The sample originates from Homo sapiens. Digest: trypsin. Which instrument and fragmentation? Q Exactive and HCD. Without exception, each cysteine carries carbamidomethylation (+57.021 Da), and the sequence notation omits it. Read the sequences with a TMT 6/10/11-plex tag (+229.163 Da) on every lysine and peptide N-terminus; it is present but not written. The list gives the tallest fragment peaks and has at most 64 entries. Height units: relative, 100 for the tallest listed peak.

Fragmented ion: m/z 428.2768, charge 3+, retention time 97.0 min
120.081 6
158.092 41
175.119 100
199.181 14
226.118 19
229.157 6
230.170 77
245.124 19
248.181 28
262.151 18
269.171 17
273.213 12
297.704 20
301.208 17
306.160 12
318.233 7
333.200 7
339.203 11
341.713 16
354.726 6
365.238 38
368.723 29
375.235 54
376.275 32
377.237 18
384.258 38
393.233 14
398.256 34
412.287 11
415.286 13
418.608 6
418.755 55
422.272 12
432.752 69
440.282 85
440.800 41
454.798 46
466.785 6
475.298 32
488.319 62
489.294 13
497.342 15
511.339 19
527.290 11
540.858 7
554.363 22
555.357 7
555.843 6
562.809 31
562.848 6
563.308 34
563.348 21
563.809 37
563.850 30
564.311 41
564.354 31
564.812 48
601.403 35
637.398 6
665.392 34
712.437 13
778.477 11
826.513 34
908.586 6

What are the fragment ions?
158.092 -> y1-NH3+, 175.119 -> y1+, 226.118 -> int. PQ, 229.157 -> b2++, 230.170 -> intact tag, 245.124 -> y2-NH3+, 262.151 -> y2+, 269.171 -> b3-NH3++, 273.213 -> a1+, 301.208 -> b1+, 333.200 -> b4-NH3++, 339.203 -> int. PQL, 341.713 -> b4++, 365.238 -> y6++, 375.235 -> y3+, 398.256 -> b5++, 422.272 -> precursor-H2O+++, 440.282 -> b2-NH3+, 454.798 -> b6++, 488.319 -> y4+, 511.339 -> b7++, 554.363 -> b3+, 601.403 -> y5+, 665.392 -> b4-NH3+, 712.437 -> y6-NH3+, 778.477 -> b5-NH3+, 826.513 -> y7+, 908.586 -> b6+

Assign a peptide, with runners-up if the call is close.
ARPQLILSR
Match probability: 99%
Competing matches: none close

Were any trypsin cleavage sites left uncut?
There are none.

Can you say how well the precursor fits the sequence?
The computed m/z is 428.2767; the error is therefore +0.1 ppm.